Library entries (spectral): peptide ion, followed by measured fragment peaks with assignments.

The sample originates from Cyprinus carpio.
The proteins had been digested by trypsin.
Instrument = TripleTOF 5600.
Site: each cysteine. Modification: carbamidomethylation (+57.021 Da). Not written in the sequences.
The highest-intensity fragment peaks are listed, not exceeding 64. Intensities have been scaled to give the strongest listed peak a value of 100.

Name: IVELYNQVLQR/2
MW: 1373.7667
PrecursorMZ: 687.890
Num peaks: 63
120.077 7
129.105 24
136.076 17 imm. Y
173.127 7
185.162 15 a_2
213.160 12 b_2
215.147 7
226.116 7
243.107 7
244.168 12
275.206 10
296.155 9
296.194 7
303.177 7 y_2
341.147 7
342.211 43
353.182 5
371.111 5
388.186 7
406.189 7
416.252 21
465.212 5
513.257 9
515.332 7 y_4
516.289 9
517.273 7
550.289 7
580.288 7
591.317 7
597.225 5
642.859 7
643.386 22 y_5
659.244 5
677.408 7
702.350 7
721.352 5
727.925 5
740.385 6
757.448 30
815.408 7
829.429 5
848.430 5
861.377 5
862.396 9
920.496 64 y_7
928.496 7
934.488 7
937.443 7
944.447 7
955.521 7
1033.568 27 y_8
1067.527 5
1149.481 5
1162.632 100 y_9
1165.639 5
1172.609 5
1183.571 5
1187.569 5
1228.645 5
1296.611 5
1308.602 5
1309.651 5
1778.912 3
Match probability: 0.99

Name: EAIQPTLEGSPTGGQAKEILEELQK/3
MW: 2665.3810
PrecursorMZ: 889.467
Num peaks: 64
120.080 10
131.118 7
138.057 12
201.087 20 b_2
219.089 10
242.151 12
257.163 10 y_2-H2O
258.146 10 y_2-NH3
268.173 15
276.102 25
296.163 30 b_3-H2O
304.166 15
313.191 10
314.167 19 b_3
361.197 15
387.181 15
397.178 13
413.234 10
418.189 10
424.213 11 b_4-H2O
451.230 21
512.247 13 int PTGGQA
517.299 23 y_4
564.331 12
565.320 28 y_9++
567.279 15
585.275 17
612.305 10
646.334 13 y_5
759.432 15 y_6
793.373 25
794.393 28
820.946 25 y_15++
855.501 10
872.512 12 y_7
892.971 22 y_17++
893.462 33
903.444 11
957.495 22 y_18++
1014.028 19 y_19++
1039.512 19
1040.517 37
1041.537 23
1113.089 100 y_21++
1126.540 13
1127.542 27
1129.640 10 y_9
1135.538 10
1214.514 8
1240.593 12
1241.610 33
1253.623 8
1308.608 10
1323.644 29
1325.649 45
1388.599 19
1389.647 45
1466.772 10
1495.738 25
1543.867 10
1559.735 10
1640.889 20 y_15
1784.902 8
2335.209 10 y_22-H2O
Match probability: 0.99